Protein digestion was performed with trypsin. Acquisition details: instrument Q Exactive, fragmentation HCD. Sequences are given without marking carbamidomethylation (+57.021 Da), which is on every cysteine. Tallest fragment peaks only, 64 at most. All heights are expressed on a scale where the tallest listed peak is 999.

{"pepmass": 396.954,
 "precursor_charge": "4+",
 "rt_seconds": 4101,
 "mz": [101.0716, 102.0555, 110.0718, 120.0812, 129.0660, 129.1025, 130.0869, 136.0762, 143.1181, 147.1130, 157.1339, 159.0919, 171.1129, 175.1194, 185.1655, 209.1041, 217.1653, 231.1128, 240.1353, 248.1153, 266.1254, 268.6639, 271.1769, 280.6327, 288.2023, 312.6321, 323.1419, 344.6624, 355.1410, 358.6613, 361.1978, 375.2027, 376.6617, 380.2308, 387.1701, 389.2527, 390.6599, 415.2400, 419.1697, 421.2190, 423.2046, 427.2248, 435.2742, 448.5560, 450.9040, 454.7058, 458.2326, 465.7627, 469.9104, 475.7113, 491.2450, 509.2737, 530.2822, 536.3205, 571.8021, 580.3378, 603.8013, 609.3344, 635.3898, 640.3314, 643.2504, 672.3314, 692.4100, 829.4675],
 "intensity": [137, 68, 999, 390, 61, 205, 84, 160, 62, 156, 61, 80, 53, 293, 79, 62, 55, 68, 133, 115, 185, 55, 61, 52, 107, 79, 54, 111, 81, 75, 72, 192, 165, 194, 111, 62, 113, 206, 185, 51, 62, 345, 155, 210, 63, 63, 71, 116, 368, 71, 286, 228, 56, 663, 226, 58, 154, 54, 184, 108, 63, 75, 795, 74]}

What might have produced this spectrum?
IGAHM[Oxidation]ETHGVTFIR (very high, 99%)

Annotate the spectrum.
H immonium 110.0718 | y6 692.4100 | y4 536.3205 | F immonium 120.0812 | y1 175.1194 | y13+++ 491.2450 | y10-CH4SO++ 571.8021 | y11+++ 448.5560 | y7++ 415.2400 | int(GAH) 266.1254 | y5 635.3898 | y3 435.2742 | y10++ 603.8013 | int(GA-CO) 101.0716 | y8++ 465.7627 | y11-CH4SO++ 640.3314 | y2 288.2023 | y11++ 672.3314 | y7 829.4675 | b4-H2O 361.1978 | b9++ 475.7113 | E immonium 102.0555 | a2 143.1181 | int(AH) 209.1041 | y2-NH3 271.1769 | int(GA) 129.0660 | y9++ 530.2822 | y4++ 268.6639 | b2 171.1129

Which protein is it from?
thioredoxin-disulfide reductase (NADPH) (TXNRD3, A0A8V0ZNY0, Gallus gallus), residues 401 to 414.

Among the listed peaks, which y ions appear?
y1, y2, y3, y4, y5, y6, y7, y8, y9, y10, y11 and y13.

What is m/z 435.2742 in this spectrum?
The peak at m/z 435.2742 is y3: the last 3 residues (FIR), charge 1+.

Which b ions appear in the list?
b2 and b9.